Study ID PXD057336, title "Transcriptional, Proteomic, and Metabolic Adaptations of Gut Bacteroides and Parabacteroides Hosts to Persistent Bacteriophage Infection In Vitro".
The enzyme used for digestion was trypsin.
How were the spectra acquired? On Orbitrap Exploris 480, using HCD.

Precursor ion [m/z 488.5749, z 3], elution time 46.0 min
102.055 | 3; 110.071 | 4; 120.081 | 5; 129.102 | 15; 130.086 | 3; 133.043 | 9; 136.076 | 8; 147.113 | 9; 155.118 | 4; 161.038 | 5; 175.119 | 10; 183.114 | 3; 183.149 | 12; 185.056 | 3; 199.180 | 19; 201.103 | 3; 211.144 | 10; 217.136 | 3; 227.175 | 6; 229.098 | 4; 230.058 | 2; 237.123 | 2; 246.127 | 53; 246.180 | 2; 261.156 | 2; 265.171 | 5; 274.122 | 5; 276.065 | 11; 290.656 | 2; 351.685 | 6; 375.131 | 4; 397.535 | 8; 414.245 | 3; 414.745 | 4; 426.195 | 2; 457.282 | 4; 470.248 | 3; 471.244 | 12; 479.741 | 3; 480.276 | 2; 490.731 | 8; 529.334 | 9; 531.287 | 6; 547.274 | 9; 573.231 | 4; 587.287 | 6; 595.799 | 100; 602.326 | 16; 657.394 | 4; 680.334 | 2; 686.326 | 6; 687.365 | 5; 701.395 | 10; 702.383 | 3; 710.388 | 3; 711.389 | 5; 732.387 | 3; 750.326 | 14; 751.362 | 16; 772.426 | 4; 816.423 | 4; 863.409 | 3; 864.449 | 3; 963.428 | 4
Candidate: C[+57.0215]IPLYDENQRR
Confidence: 99%
Alternative assignments: nothing close
Modifications: carbamidomethylation on C1
Elemental formula: C61H98N20O20S
Precursor mass error: +2.8 ppm
Residues whose order the peaks leave open: C1-I2, Y5-D6, E7-R10
Peak assignments: 175.119: y1, 351.685: y5^2+, 490.731: y7^2+, 547.274: y8^2+, 595.799: y9^2+, 397.535: y9^3+, 274.122: b2, 963.428: y7-NH3, 587.287: y9-NH3^2+, 133.043: a1, 246.127: a2, 183.149: internal-IP-CO, 211.144: internal-IP, 102.055: imm E, 136.076: imm Y